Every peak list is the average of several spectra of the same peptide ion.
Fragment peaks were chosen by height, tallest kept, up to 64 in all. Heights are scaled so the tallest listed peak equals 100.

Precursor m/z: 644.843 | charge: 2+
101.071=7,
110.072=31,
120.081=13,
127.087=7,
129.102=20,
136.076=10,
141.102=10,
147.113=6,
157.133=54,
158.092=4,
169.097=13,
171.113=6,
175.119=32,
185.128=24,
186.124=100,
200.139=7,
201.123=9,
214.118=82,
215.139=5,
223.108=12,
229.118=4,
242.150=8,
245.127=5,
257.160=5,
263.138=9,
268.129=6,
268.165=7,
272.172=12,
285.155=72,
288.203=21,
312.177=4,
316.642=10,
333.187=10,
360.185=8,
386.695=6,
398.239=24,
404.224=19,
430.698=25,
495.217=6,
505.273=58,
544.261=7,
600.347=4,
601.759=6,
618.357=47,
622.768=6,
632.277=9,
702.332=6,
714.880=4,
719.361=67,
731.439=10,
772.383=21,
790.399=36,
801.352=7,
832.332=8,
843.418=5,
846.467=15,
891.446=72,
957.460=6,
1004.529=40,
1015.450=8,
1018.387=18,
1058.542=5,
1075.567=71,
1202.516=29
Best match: NVALTAPYFHR
Match probability: 99%
PTMs: none | Molecular formula: C60H89N17O15 | Bonds covered: 7 of 10 | Protein: Cytochrome c peroxidase Ccp (ccp, P37197) | Taxon: Escherichia coli
Assigned peaks: 110.072 -> immonium H | 120.081 -> immonium F | 136.076 -> immonium Y | 141.102 -> AP-28 internal | 157.133 -> AL-28 internal | 158.092 -> y1-17 | 169.097 -> AP internal | 171.113 -> VA internal | 175.119 -> y1 | 185.128 -> AL internal | 186.124 -> a2 | 214.118 -> b2 | 215.139 -> LT internal | 257.160 -> a3 | 268.129 -> b3-17 | 285.155 -> b3 | 312.177 -> y2 | 360.185 -> y5^2 | 398.239 -> b4 | 702.332 -> y5-17 | 719.361 -> y5 | 790.399 -> y6 | 891.446 -> y7 | 1004.529 -> y8 | 1058.542 -> y9-17 | 1075.567 -> y9

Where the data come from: The sample analysed here came from Escherichia coli. The peptide ions were fragmented by HCD.